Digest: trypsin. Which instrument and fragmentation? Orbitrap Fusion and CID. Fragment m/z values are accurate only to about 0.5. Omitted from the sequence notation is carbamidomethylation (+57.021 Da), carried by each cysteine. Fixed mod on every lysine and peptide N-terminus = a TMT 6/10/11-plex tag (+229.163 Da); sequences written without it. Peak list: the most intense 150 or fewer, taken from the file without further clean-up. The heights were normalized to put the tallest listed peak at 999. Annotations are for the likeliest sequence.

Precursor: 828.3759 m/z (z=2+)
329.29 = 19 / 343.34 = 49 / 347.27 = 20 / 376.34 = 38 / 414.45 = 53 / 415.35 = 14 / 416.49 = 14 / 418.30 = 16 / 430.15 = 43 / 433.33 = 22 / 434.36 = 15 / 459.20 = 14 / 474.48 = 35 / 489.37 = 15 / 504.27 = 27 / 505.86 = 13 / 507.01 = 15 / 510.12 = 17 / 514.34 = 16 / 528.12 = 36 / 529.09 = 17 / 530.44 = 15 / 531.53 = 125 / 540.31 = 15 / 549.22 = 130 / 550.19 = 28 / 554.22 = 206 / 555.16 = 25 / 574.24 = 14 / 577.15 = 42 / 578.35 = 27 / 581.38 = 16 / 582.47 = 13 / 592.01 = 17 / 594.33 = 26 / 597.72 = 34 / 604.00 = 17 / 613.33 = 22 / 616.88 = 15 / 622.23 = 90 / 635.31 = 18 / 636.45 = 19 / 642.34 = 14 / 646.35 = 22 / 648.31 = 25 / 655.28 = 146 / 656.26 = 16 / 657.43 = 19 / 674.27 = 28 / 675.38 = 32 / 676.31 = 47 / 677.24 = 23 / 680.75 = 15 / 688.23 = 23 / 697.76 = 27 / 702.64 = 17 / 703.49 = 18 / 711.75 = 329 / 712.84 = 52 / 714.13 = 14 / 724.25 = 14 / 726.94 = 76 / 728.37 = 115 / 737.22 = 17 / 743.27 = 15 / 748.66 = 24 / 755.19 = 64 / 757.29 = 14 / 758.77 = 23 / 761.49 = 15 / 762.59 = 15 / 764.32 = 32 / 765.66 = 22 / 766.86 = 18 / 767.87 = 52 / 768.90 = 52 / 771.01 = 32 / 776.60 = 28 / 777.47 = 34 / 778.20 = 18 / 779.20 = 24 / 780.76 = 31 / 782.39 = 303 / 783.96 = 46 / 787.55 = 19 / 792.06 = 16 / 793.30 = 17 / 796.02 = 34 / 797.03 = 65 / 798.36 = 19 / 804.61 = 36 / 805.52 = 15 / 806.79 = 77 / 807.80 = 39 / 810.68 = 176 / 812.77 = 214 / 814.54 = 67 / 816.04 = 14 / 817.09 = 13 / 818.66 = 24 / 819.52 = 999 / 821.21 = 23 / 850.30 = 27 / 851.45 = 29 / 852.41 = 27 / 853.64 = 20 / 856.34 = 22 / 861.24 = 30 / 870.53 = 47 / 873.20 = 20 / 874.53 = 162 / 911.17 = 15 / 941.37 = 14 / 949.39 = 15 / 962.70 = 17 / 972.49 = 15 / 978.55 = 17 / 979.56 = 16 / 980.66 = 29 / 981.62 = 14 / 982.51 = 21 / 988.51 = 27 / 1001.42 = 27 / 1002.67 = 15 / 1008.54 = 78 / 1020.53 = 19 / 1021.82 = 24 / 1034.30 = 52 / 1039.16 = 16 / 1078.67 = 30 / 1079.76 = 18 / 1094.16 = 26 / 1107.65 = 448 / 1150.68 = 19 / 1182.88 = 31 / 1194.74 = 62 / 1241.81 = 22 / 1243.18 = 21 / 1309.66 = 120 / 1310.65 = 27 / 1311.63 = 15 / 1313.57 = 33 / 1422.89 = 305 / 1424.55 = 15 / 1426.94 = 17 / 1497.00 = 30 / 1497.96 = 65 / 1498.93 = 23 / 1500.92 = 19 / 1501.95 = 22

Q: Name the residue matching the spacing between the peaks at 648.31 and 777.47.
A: The difference is 129.16, which corresponds to glutamate (E), residue mass 129.04.

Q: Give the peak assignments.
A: 549.22 y5, 648.31 y6 +V, 777.47 y7 +E, 874.53 y8 +P, 622.23 b3 +DNY, 782.39 b4 +C, 1008.54 b6 +PE, 1107.65 b7 +V, 1194.74 b8 +S, 1309.66 b9 +D, 1422.89 b10 +I, 531.53 y5-H2O, 764.32 b4-H2O, 594.33 a3, 851.45 a5, 819.52 parent-H2O++, 550.19 y5 M+1, 1310.65 b9 M+1

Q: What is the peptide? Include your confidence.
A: {"DNYCPEVSDINT": "99%"}

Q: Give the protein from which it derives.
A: 40S ribosomal protein S17-B (PAPYR_7054, A0ABQ8UDV4), residues 284 to 295.

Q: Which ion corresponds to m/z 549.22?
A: At m/z 549.22 the ion is y5, which denotes the last 5 residues (SDINT), charge 1+.